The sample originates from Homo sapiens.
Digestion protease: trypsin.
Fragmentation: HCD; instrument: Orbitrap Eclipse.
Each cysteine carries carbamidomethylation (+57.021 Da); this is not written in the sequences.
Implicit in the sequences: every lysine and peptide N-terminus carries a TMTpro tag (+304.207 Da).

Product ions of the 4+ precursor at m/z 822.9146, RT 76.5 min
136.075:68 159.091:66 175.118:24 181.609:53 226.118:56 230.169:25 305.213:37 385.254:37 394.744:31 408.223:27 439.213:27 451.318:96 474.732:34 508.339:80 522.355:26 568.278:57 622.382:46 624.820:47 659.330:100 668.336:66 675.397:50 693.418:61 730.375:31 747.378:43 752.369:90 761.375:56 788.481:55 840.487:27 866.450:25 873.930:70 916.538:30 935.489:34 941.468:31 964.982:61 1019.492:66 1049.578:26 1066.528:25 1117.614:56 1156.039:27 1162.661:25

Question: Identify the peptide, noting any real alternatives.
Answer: YYFYHGLSWPQLSYIAEDENGK
Est. probability: 0.99
Also possible: -

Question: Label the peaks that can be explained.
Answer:
136.075,Imm-Y
159.091,Imm-W
226.118,int PQ
305.213,whole tag
451.318,y1
508.339,y2
568.278,b6^2+
622.382,y3
624.820,b7^2+
659.330,b8-18^2+
668.336,b8^2+
752.369,b9-18^2+
761.375,b9^2+
866.450,y5
873.930,b11^2+
941.468,b4
964.982,b13-18^2+
1066.528,y7

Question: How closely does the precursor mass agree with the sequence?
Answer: A theoretical m/z of 822.9179 puts the error at -4.0 ppm.

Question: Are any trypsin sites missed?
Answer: Missed cleavages: none.

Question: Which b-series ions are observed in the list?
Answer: b4, b6, b7, b8, b9 and b11.